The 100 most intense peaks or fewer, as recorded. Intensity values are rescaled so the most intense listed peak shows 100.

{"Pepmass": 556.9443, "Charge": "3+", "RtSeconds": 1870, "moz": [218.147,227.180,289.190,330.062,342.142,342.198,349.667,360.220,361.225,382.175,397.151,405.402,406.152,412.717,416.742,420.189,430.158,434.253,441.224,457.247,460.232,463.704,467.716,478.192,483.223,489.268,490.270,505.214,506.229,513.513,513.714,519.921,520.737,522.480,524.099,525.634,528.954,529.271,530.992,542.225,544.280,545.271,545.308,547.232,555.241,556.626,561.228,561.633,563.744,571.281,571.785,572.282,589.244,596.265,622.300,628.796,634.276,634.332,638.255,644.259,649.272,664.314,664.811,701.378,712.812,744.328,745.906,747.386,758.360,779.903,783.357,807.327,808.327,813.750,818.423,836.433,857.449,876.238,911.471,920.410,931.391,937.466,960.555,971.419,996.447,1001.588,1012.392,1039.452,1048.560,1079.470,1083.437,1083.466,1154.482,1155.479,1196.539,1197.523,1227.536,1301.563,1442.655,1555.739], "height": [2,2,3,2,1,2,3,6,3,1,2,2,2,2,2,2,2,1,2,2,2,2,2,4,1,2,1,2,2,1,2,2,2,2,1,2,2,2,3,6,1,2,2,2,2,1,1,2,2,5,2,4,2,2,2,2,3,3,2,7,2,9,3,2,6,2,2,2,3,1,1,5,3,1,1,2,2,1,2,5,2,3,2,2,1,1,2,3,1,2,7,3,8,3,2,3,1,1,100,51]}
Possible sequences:
1. IIDADRADYFEAAAK, 98%
Molecular formula: C74H113N19O25 | Matched intensity: 50% | Backbone bonds with an ion: 9 of 14 | Observed mass: 1667.811 Da | Peptide ends: one end was not made by the enzyme
Peak annotations: 218.15 (y2) | 227.18 (b2) | 289.19 (y3) | 342.20 (b3) | 360.22 (y4) | 489.27 (y5) | 490.27 (y5 13C) | 571.28 (y10^2+) | 571.79 (y10^2+ 13C) | 628.80 (y11^2+) | 664.31 (y12^2+) | 664.81 (y12^2+ 13C) | 712.81 (y13-H2O^2+) | 1442.66 (y13) | 1555.74 (y14)

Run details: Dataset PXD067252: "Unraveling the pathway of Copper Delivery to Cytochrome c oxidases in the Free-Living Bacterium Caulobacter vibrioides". organism=Caulobacter vibrioides NA1000. Recorded for this sample: strain: NA1000; material: whole cells. Protein digestion was performed with trypsin. Acquisition was done on timsTOF Pro.